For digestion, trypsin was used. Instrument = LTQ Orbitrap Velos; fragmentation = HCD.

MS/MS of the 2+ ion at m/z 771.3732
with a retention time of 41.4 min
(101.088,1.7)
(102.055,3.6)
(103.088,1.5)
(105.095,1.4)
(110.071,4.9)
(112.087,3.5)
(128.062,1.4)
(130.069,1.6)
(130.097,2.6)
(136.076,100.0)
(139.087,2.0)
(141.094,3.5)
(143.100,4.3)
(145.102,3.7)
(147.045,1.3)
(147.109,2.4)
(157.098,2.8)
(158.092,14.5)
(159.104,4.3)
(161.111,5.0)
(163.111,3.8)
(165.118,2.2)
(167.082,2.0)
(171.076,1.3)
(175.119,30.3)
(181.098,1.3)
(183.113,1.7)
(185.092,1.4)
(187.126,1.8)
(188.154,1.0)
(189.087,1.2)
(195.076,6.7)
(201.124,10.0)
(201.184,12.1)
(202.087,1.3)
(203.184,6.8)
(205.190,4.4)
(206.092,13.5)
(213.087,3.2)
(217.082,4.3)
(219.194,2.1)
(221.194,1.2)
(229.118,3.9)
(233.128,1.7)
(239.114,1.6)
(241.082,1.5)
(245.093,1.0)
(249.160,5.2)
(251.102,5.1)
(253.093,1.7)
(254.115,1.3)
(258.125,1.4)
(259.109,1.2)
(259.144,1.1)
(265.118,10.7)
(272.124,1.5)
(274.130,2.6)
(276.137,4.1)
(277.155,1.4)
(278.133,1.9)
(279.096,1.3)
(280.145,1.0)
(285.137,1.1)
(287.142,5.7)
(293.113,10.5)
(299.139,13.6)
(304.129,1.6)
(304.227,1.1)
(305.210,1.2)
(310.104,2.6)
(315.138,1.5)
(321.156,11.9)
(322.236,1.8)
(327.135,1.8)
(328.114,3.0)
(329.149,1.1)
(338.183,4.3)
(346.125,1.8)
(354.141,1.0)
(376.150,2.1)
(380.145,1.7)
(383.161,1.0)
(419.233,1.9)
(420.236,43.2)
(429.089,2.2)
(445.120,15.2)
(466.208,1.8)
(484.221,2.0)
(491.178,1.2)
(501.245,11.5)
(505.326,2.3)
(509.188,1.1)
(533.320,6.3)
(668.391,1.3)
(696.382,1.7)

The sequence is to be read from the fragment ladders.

The precursor's neutral mass is 1540.732 Da, given m/z 771.3732 and charge 2+.

Take water plus a proton (19.018) as the start and read the y series from the C-terminus:
y1 175.119: +156.101 = R
y2 338.183: +163.064 = Y
y3 501.245: +163.062 = Y
What is left from the last y ion to MH+: 1040.49 = a gap (residues unknown)

b-ion series, N-terminus onward, starting at 1.007 (a proton):
b1 420.236: +419.229 = D with the terminal +304.21
b2 533.320: +113.084 = L/I
b3 696.382: +163.062 = Y

Given the precursor mass, the b ion at 696.382 and the y ion at 501.245 break bonds that are 345.12 apart: a gap (residues unknown)

The steps fix [iTRAQ8plex]-DLY[gap 345.12]YYR, where a mass stands for residues that they leave open. L is written for L/I.

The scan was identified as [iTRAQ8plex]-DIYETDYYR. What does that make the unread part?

345.12 Da is ETD, whose residues add up to 345.117.
The whole peptide comes to 1540.735 Da, against 1540.732 measured.

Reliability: 0.99
Fragment assignments:
102.055 → imm(E)
112.087 → imm(R-NH3)
136.076 → imm(Y)
158.092 → y1-NH3
175.119 → y1
189.087 → int. TD-CO
217.082 → int. TD
249.160 → int. IY-CO
251.102 → int. DY-CO
265.118 → int. YE-CO
277.155 → int. IY
279.096 → int. DY
293.113 → int. YE
299.139 → int. YY-CO
305.210 → intact tag
321.156 → y2-NH3
327.135 → int. YY
328.114 → int. ETD-H2O
338.183 → y2
346.125 → int. ETD
380.145 → int. TDY
420.236 → b1
484.221 → y3-NH3
501.245 → y3
505.326 → a2
509.188 → int. YETD
533.320 → b2
668.391 → a3
696.382 → b3